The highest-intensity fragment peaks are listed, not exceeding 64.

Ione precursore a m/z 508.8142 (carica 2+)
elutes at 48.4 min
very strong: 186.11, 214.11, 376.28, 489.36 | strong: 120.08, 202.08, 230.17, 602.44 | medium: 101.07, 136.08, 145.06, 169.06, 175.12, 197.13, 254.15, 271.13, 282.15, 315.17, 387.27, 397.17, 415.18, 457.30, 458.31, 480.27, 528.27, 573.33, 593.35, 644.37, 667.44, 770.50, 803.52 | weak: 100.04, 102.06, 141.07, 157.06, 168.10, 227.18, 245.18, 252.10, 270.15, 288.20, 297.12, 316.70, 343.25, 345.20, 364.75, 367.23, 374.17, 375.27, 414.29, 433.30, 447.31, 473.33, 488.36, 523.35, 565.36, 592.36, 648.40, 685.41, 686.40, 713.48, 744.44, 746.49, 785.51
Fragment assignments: 376.28 (y1) | 489.36 (y2) | 602.44 (y3) | 415.18 (b4) | 528.27 (b5) | 713.48 (y4-H2O) | 169.06 (b2-H2O) | 397.17 (b4-H2O) | 102.06 (a1) | 230.17 (cleaved tag)
Top hit: [Acetyl]-SGVELLK[TMT6plex]
Reliability: highly likely, 85%
Close rivals: none of these [less likely, 15%]
Modified residues: acetylation on the N-terminus and a TMT 6/10/11-plex tag on K7 | Elemental formula: C43[13C]4H82N9[15N]O14 | Calculated monoisotopic mass: 1015.6117 Da | Intensity explained: 40% | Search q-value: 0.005 | Measured neutral mass: 1015.614 Da

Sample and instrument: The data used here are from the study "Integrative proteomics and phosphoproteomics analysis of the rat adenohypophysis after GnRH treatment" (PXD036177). Origin (species): Rattus norvegicus. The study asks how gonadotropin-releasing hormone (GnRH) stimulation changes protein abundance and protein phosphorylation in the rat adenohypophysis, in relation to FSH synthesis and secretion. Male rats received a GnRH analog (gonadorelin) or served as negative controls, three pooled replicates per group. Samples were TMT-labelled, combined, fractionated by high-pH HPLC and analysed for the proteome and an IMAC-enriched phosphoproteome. Conditions of this sample: material: adenohypophysis; multiplexed conditions: negative control and GnRH (gonadorelin) treated. Protein digestion was performed with trypsin. Peptides were fragmented with HCD and the spectra were recorded on Q Exactive HF.